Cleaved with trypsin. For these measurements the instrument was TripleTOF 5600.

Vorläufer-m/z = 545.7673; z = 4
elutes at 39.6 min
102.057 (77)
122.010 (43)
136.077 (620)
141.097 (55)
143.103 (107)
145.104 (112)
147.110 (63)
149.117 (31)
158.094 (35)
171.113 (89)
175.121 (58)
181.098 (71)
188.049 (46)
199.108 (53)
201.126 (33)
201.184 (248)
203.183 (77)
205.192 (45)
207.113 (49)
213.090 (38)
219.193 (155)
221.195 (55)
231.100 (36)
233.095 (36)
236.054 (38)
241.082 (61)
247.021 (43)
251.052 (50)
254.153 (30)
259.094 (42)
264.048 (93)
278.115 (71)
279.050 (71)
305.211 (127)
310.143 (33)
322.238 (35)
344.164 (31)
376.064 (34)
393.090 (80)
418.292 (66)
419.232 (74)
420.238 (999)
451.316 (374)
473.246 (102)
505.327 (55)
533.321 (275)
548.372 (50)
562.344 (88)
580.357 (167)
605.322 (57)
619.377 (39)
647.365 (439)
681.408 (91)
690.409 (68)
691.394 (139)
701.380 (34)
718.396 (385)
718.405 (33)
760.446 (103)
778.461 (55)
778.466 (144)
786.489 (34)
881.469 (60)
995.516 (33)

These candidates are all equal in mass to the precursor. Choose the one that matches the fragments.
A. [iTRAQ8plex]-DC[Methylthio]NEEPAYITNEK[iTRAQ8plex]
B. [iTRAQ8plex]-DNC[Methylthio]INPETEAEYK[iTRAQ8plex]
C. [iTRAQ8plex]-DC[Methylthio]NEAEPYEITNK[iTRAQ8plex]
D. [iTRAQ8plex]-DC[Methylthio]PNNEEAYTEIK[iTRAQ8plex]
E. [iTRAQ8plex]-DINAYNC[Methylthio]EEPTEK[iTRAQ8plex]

Choose E, [iTRAQ8plex]-DINAYNC[Methylthio]EEPTEK[iTRAQ8plex]. Matched b and y ions by option: 3 for A, 2 for B, 2 for C, 2 for D and 10 for E.

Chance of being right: 99%
Peaks accounted for: b1+ at 420.238; immonium Y at 136.077; b3+ at 647.365; y1+ at 451.316; b2+ at 533.321; y2+ at 580.357; cleaved tag at 305.211; y4-H2O+ at 760.446; int(NC[Methylthio]) at 264.048; y3+ at 681.408; int(PT-CO) at 171.113; y2-H2O+ at 562.344; int(NC[Methylthio]E) at 393.090; int(YN) at 278.115; int(PT-H2O) at 181.098; a4+ at 690.409; int(EE-H2O) at 241.082; b5+ at 881.469; y4+ at 778.461; a2+ at 505.327; int(PT) at 199.108; int(EE) at 259.094; a3+ at 619.377; int(NC[Methylthio]-CO) at 236.054; b4-NH3+ at 701.380; b6+ at 995.516; b4+ at 718.405